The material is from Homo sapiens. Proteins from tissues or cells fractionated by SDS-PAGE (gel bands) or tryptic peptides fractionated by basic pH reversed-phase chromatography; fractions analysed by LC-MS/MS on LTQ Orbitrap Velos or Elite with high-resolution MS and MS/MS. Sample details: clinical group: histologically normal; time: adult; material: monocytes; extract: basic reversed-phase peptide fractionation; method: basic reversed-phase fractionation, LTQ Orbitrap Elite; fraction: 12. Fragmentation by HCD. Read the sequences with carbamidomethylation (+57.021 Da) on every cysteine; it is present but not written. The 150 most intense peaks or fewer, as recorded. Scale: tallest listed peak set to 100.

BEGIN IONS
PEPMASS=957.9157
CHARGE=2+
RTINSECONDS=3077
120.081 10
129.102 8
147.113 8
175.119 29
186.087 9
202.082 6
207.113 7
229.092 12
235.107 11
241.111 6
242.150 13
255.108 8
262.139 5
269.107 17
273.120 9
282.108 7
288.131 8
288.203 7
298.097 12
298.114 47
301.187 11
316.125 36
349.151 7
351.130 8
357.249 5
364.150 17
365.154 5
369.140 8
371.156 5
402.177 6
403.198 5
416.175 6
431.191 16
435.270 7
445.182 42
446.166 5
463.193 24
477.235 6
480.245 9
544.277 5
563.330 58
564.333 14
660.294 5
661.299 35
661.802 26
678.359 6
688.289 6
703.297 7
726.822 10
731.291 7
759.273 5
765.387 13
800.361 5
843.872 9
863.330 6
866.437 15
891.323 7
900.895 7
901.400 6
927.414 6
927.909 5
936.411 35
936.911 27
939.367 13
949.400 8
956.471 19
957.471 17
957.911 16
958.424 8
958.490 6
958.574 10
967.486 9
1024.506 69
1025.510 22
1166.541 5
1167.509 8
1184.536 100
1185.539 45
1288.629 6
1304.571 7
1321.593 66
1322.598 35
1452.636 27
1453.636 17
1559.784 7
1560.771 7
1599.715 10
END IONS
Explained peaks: 175.12 y_1, 288.20 y_2, 435.27 y_3, 563.33 y_4, 678.36 y_5, 765.39 y_6, 866.44 y_7, 967.49 y_8, 1024.51 y_9, 1184.54 y_10, 1321.59 y_11, 661.30 y_11^2+, 1452.64 y_12, 726.82 y_12^2+, 1599.72 y_13, 800.36 y_13^2+, 843.87 y_14^2+, 900.90 y_15^2+, 229.09 b_2, 316.13 b_3, 463.19 b_4, 731.29 b_6, 891.32 b_7, 1167.51 y_10-NH3, 1304.57 y_11-NH3, 298.11 b_3-H2O, 445.18 b_4-H2O, 446.17 b_4-NH3, 288.13 a_3, 703.30 a_6, 863.33 a_7, 949.40 p-NH3^2+, 957.91 p^2+, 202.08 internal NS, 207.11 internal SF-CO, 235.11 internal SF, 241.11 internal MH-CO, 269.11 internal MH, 298.10 internal HC, 349.15 internal NSF, 416.18 internal FMH, 120.08 immonium F, 564.33 y_4 isotope, 661.80 y_11^2+ isotope, 901.40 y_15^2+ isotope, 1025.51 y_9 isotope, 1185.54 y_10 isotope, 1322.60 y_11 isotope, 1453.64 y_12 isotope
Interpretation: (carb)-ANSFMHCGTTSDQFLR, secure, 99%
Modifications: carbamylation on the N-terminus; Mass error: +1.0 ppm; Intensity explained: 73%; Bonds covered: 15 of 15; Precursor neutral mass: 1913.817 Da; Order not shown by the fragments: none